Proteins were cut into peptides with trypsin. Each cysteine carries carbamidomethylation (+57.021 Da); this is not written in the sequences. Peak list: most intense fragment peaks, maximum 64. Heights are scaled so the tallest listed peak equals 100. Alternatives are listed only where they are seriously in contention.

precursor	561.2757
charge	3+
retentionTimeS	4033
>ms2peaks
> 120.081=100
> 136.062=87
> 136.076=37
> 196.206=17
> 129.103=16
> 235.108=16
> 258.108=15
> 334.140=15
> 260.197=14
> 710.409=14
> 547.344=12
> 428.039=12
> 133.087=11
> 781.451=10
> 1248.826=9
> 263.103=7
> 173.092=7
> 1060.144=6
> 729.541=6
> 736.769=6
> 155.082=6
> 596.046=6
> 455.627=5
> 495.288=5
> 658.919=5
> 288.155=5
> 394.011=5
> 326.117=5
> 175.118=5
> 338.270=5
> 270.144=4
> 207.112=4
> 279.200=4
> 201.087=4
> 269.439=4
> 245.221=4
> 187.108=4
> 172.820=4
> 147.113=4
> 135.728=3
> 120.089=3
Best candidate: AEGFSFDFAYTSVLK - 99%
PTMs: none; Share of listed intensity explained: 57%; Cleavages seen: 7 of 14; Observed mass: 1680.805 Da; Residues whose order the peaks leave open: A1-E2, F4-F8, T11-V13
Interpreted peaks: 120.081 -> imm. F, 129.103 -> y1-H2O, 136.076 -> imm. Y, 147.113 -> y1, 173.092 -> a2, 187.108 -> internal SV, 201.087 -> b2, 207.112 -> internal FS-CO, 235.108 -> internal FS, 258.108 -> b3, 260.197 -> y2, 263.103 -> internal FD, 270.144 -> internal TSV-H2O, 288.155 -> internal TSV, 334.140 -> internal EGF, 547.344 -> y5, 710.409 -> y6, 781.451 -> y7